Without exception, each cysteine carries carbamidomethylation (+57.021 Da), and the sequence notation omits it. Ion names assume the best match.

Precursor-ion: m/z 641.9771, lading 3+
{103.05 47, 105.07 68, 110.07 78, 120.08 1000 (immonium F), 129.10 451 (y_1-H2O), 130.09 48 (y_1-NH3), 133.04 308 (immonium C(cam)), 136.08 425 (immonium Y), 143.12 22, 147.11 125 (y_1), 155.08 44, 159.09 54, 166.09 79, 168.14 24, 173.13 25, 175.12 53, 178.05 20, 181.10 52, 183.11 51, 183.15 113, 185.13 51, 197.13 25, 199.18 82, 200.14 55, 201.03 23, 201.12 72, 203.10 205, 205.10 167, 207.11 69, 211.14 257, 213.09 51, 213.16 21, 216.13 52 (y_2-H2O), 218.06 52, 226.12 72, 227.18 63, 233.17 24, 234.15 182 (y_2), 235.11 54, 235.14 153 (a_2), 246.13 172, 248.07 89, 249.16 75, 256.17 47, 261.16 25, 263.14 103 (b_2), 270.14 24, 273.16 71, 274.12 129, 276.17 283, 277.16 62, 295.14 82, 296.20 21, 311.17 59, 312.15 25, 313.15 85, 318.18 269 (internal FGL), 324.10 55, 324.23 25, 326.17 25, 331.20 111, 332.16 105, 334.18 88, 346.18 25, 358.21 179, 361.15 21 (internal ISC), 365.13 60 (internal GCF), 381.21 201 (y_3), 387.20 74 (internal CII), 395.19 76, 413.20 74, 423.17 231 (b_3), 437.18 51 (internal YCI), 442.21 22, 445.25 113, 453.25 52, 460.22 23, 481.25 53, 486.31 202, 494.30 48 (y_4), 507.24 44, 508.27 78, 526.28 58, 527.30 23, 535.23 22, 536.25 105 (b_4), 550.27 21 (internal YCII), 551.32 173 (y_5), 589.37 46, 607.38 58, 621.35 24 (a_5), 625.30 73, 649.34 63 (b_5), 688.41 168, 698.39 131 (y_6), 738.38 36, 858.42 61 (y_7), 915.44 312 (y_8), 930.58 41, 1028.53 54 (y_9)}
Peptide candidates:
1. VYCIISCIGCFGLFSK (99%)
Formula: C87H134N20O23S3 | Calculated monoisotopic mass: 1922.9093 Da | Intensity explained: 48% | From protein: DENN domain-containing protein 2D (DENND2D, Q9H6A0) | Order not shown by the fragments: V1-Y2, S6-C7

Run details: Source species: Homo sapiens. Experimental condition: material: colon tissue; method: LC-MS/MS, Q Exactive HF. Digestion of the proteins employed trypsin. The data were collected using HCD fragmentation.